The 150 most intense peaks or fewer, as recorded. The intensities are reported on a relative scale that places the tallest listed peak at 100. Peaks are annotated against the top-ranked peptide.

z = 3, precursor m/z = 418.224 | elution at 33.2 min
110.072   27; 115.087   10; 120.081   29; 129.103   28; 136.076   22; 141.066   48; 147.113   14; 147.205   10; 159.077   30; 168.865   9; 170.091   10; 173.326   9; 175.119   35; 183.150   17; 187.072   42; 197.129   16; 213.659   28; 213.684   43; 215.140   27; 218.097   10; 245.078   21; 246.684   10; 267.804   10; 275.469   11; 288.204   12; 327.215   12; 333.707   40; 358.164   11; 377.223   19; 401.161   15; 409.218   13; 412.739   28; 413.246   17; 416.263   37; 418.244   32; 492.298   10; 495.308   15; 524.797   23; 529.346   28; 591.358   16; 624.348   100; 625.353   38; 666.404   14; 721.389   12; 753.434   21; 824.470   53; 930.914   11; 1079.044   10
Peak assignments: 175.119 is y1; 416.263 is y3; 529.346 is y4; 666.404 is y5; 333.707 is y5^2; 753.434 is y6; 377.223 is y6^2; 824.470 is y7; 412.739 is y7^2; 187.072 is b2; 524.797 is y9-H2O^2; 159.077 is a2; 358.164 is int(DEI); 409.218 is int(IASH); 110.072 is imm(H)
Top hit: ADEIASHLLQR [very likely]
PTMs: none
Calculated monoisotopic mass: 1251.6571 Da
Share of listed intensity explained: 38%
Bonds covered: 7 of 10
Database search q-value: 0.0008
Taxon: Danio rerio
Order not fixed by the main ion series: A1-D2, E3-I4, L9-Q10

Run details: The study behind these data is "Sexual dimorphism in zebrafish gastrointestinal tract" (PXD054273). The sample analysed here came from Danio rerio. Sample conditions: material: gastrointestinal tract. Proteins were cut into peptides with trypsin. Spectra from Q Exactive HF, fragmentation method HCD.